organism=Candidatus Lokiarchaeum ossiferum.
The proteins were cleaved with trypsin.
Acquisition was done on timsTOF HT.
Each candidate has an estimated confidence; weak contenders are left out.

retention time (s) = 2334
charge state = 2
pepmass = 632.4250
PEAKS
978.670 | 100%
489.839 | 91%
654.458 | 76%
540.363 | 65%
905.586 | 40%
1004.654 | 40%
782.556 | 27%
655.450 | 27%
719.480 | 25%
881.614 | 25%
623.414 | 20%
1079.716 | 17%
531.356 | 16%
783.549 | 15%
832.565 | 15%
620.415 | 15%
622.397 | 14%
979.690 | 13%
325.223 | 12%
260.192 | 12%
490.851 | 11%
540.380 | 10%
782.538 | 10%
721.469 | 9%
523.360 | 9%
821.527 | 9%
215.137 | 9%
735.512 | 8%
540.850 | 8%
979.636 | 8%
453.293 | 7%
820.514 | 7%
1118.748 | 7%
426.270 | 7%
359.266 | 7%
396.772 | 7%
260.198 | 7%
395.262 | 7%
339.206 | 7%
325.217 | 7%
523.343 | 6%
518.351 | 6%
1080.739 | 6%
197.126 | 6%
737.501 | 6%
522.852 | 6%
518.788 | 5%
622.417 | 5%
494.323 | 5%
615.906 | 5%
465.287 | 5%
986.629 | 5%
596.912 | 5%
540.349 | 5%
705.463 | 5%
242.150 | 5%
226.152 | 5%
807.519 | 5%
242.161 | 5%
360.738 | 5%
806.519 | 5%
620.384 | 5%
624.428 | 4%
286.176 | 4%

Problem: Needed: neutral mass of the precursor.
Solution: 1262.835 Da = 2 × (m/z − 1.00728).

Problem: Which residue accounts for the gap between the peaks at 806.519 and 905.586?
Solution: The match is valine (V): gap 99.067, residue mass 99.068.

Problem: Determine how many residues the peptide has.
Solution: Residue count: 12.

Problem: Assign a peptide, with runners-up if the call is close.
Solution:
1) AITPVKPVVVLK (confident, 99%)

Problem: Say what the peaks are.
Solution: {"978.670": "y9", "489.839": "y9++", "654.458": "y6", "540.363": "y10++", "905.586": "b9", "1004.654": "b10", "782.556": "y7", "881.614": "y8", "623.414": "parent-H2O++", "1079.716": "y10", "531.356": "y10-H2O++", "620.415": "PVKPVV internal", "325.223": "PVK internal", "540.380": "y5-NH3", "453.293": "b9++", "426.270": "TPVK internal", "359.266": "y3", "260.198": "y2", "395.262": "PVVV internal", "494.323": "b10-NH3++", "986.629": "b10-H2O", "596.912": "y11++", "807.519": "b8 M+1", "806.519": "b8", "286.176": "b3"}

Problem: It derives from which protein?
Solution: Acetate--CoA ligase [ADP-forming] II subunit alpha (NEF87_005013, A0ABY6HYW5), residues 227 to 238.

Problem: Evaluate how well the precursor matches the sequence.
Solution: Theory gives m/z 632.4236; the error is then +2.3 ppm.